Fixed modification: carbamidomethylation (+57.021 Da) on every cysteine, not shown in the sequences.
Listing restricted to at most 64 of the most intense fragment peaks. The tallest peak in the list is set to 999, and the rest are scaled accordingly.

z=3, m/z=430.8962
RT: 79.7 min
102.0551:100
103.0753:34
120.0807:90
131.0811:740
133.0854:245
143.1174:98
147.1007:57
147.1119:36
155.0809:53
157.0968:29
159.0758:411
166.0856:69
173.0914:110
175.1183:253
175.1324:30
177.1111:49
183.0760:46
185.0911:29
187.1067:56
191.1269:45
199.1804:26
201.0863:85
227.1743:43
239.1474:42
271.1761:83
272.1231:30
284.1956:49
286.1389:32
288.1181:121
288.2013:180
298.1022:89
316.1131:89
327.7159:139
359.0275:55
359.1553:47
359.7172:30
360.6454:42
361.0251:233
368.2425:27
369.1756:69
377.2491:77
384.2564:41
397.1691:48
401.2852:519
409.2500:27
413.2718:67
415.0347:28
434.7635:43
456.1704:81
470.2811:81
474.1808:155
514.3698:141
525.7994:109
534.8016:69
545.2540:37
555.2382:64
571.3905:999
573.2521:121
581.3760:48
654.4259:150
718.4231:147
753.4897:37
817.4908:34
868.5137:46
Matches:
#1 SAEADVM(ox)GLLLR (0.99)
Chemical formula: C54H95N15O19S
Bond coverage: 10 of 11
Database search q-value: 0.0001
Peak labels:
571.39  y5
131.08  a2
401.29  y3
159.08  b2
175.12  y1
288.20  y2
474.18  b5
654.43  y6-CH4SO
718.42  y6
514.37  y4
327.72  y6-CH4SO++
573.25  b6
288.12  b3
173.09  int(AE-CO)
102.06  E immonium
298.10  int(EAD-H2O)
316.11  int(EAD)
201.09  int(AE)
271.18  y2-NH3
456.17  b5-H2O
377.25  y7-CH4SO++
555.24  b6-H2O
284.20  int(GLL)
359.16  b4
183.08  int(AE-H2O)
227.17  int(LL)
384.26  y3-NH3
545.25  a6
817.49  y7
286.14  int(ADV)
272.12  int(AEA)
359.72  y6++
409.25  y7++
199.18  int(LL-CO)

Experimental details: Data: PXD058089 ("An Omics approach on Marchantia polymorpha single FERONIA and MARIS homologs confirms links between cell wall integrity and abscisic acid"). The sample was taken from Marchantia polymorpha. Sample details: run type: fraction series; material: thallus with rhizoids; pooled conditions: Tak-1, Tak-2, Mpfer-1, Mpmri-1; extract: strong cation exchange fractionation; fraction: SCX fraction 6. The enzyme used for digestion was trypsin. Instrument and fragmentation method: Q Exactive Plus, HCD.